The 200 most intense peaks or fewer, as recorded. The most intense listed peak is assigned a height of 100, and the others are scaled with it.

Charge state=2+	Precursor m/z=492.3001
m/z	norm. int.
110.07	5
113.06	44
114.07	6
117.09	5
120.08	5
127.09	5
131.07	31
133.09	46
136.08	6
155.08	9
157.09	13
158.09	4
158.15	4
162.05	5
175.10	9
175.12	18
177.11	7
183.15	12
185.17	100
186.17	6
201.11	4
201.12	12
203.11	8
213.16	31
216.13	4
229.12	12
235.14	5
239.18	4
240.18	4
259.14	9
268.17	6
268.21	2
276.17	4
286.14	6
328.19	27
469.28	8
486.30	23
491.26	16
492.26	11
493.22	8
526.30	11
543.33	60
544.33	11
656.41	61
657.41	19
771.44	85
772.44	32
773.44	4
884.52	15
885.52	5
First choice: VLN[Deamidated]LGPITR [near certain, 99%]
Modifications: deamidation on N3
Calculated mass: 982.5811 Da
Backbone bonds with an ion: 7 of 8
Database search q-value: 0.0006
Protein: Uromodulin (Umod, P27590)
Position in protein: 601-609
Protein's organism: Rattus norvegicus
Measured neutral mass: 982.586 Da
Identified fragments:
m/z 185.17: a2
m/z 771.44: y7
m/z 656.41: y6
m/z 543.33: y5
m/z 772.44: y7+i
m/z 213.16: b2
m/z 328.19: b3
m/z 486.30: y4
m/z 657.41: y6+i
m/z 175.12: y1
m/z 884.52: y8
m/z 229.12: LN[Deamidated] internal
m/z 201.12: LN[Deamidated]-CO internal
m/z 544.33: y5+i
m/z 526.30: y5-NH3
m/z 259.14: y2-NH3
m/z 155.08: GP internal
m/z 469.28: y4-NH3
m/z 186.17: a2+i
m/z 286.14: N[Deamidated]LG internal
m/z 268.17: LGP internal
m/z 127.09: GP-CO internal
m/z 235.14: y4-NH3(2+)
m/z 773.44: y7+2i
m/z 276.17: y2
m/z 158.09: y1-NH3

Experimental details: The sample material stems from Rattus norvegicus. Digestion of the proteins employed trypsin.